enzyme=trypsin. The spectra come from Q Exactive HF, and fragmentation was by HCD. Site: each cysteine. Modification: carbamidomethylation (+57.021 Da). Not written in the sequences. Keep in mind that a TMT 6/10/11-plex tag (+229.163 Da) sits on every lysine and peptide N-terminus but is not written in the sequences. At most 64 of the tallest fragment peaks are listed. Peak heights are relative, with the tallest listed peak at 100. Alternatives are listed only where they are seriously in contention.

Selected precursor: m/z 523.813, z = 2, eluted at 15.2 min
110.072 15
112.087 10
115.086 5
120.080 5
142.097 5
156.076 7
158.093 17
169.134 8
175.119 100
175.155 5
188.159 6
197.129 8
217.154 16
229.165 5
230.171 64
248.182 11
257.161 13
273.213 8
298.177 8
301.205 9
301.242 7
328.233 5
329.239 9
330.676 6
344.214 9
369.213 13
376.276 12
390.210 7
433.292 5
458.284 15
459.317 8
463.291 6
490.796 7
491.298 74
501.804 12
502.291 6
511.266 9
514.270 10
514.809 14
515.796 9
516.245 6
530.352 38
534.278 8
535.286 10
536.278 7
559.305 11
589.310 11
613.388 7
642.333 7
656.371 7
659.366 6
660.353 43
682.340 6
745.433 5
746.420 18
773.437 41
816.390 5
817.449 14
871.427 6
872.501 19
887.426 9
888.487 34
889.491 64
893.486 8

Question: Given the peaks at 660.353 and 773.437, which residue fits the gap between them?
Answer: Measured gap 113.084 versus residue mass 113.084: a match to leucine or isoleucine (L/I).

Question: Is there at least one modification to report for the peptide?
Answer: Negative.

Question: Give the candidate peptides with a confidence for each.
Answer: ASGNTLVR [99%]

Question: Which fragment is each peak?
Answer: R-NH3 immonium 112.087, y1-NH3 158.093, y1 175.119, tag ion 230.171, y2-NH3 257.161, a1 273.213, b1 301.205, prec-H2O^2 514.809, b4 559.305, b5 660.353, y7 746.420, b6 773.437, b7 872.501

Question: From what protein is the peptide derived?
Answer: Midasin (Mdn1, A0A0G2K9L9), residues 1766 to 1773.

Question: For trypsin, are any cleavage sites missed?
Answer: Zero.

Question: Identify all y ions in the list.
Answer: y1 and y7.